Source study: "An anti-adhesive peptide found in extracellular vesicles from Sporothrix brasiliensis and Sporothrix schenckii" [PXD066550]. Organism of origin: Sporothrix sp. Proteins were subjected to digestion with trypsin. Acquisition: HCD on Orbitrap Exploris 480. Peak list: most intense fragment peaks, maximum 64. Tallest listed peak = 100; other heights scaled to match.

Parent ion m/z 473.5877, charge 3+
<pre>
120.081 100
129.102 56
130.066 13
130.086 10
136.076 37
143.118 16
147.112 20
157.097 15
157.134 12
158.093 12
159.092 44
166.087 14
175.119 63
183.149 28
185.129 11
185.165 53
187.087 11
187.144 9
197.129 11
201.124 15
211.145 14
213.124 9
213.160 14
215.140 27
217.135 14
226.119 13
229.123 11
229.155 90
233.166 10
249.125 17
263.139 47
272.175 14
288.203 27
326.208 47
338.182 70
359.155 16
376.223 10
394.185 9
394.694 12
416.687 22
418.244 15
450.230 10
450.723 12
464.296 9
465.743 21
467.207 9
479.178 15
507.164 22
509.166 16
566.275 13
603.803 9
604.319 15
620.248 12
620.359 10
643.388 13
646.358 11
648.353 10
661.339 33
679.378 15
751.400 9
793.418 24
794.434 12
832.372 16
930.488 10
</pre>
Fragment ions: 175.12: y(1) +R; 338.18: y(2) +Y; 679.38: y(5) +LLD; 793.42: y(6) +N; 930.49: y(7) +H; 465.74: y(7) 2+; 603.80: y(9) 2+ +FE; 213.16: b(2) +VI; 158.09: y(1)-NH3; 185.17: a(2); 120.08: immonium F; 136.08: immonium Y
Best hit: VIFEHNLLDYR (prob. 99%)
Modified residues: none | Chemical formula: C66H99N17O18 | Explained intensity: 31% | Bond coverage: 6 of 10 | Observed mass: 1417.741 Da | Stretches of unproven order: V1-I2, F3-E4, L7-D9